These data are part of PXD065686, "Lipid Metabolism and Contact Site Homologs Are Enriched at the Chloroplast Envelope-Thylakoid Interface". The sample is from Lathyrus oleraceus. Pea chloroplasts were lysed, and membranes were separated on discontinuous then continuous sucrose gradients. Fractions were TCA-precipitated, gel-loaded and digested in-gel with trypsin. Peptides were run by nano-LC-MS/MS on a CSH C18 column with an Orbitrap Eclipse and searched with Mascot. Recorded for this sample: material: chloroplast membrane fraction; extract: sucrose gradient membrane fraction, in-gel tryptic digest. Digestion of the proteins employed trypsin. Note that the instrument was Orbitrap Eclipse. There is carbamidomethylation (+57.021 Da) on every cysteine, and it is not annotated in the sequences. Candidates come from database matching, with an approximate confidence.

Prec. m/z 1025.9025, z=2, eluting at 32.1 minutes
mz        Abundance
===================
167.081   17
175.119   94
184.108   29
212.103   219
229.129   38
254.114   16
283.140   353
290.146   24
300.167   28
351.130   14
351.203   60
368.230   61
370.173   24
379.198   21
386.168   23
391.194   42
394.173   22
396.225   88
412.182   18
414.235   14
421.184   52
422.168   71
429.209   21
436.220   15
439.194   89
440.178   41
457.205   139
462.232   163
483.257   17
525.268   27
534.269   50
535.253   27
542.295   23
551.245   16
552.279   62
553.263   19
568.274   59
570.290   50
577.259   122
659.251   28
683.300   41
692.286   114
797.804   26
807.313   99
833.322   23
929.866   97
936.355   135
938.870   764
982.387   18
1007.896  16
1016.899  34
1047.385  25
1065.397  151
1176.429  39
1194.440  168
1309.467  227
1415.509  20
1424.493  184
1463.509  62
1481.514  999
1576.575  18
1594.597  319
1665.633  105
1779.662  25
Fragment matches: y1 at 175.119, y2 at 290.146, y3 at 391.194, y4 at 462.232, y5 at 577.259, y6 at 692.286, y7 at 807.313, y8 at 936.355, y9 at 1065.397, y10 at 1194.440, y11 at 1309.467, y12 at 1424.493, y13 at 1481.514, y14 at 1594.597, y14^2 at 797.804, y15 at 1665.633, y15^2 at 833.322, y17^2 at 938.870, y18^2 at 982.387, b4 at 386.168, b5 at 457.205, b6 at 570.290, y9-18 at 1047.385, y10-18 at 1176.429, y13-18 at 1463.509, y14-18 at 1576.575, y17-18^2 at 929.866, b3-18 at 254.114, b5-18 at 439.194, b5-17 at 440.178, b6-18 at 552.279, b6-17 at 553.263, a5 at 429.209, a6 at 542.295, prec-18^2 at 1016.899, internal PN-28 at 184.108, internal PN at 212.103, internal PNA at 283.140, internal SPNA at 370.173, internal PNAL at 396.225, internal PNALGD at 568.274
Top candidate: SSPNALGDDEEEDDDATDR
ID confidence: secure
Close rivals: nothing close
PTMs: none; Calculated mass: 2049.7883 Da; Mass error: +1.0 ppm; Explained intensity: 88%; Bond coverage: 17 of 18; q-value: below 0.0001; Protein: Plastid division protein PDV2 (KIW84_075564, A0A9D4VVP6); Residues: 30-48; Species: Pisum sativum; Measured neutral mass: 2049.790 Da